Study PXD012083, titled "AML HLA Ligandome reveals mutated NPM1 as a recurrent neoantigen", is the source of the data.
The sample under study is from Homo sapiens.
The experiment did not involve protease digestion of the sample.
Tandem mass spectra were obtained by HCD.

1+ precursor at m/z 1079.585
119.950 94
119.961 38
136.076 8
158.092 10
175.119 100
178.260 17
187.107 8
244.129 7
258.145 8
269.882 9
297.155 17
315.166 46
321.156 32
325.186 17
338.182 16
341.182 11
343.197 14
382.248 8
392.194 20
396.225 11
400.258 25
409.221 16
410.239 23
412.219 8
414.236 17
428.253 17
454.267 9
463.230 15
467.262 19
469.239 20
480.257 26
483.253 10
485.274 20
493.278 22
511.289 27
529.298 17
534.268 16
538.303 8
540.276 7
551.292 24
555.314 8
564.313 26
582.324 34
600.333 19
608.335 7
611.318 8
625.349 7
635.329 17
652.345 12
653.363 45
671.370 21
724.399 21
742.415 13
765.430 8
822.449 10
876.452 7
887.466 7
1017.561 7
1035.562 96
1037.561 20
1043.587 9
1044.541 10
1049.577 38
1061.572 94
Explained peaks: y1 +R at 175.119; y2 +Y at 338.182; y3 +A at 409.221; y4 +A at 480.257; y5 +A at 551.292; y6 +T at 652.345; y7 +L at 765.430; y8 +G at 822.449; b2 +SV at 187.107; b3 +A at 258.145; b4 +G at 315.166; b5 +L at 428.253; b6 +T at 529.298; b7 +A at 600.333; b8 +A at 671.370; b9 +A at 742.415; y5-NH3 at 534.268; y9-NH3 at 876.452; b5-H2O at 410.239; b6-H2O at 511.289; b7-H2O at 582.324; b8-H2O at 653.363; b9-H2O at 724.399; b10-H2O at 887.466; a5 at 400.258; precursor-H2O at 1061.572; internal-TAA at 244.129; internal-AGLT at 343.197; Imm-Y at 136.076
Top hit: SVAGLTAAAYR (confidence 99%)
Chemical formula: C47H78N14O15
Cleavages seen: 9 of 10
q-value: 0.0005
From protein: NADH dehydrogenase [ubiquinone] 1 alpha subcomplex subunit 11 (NDUFA11, Q86Y39)
Precursor neutral mass: 1078.578 Da
Order not fixed by the main ion series: S1-V2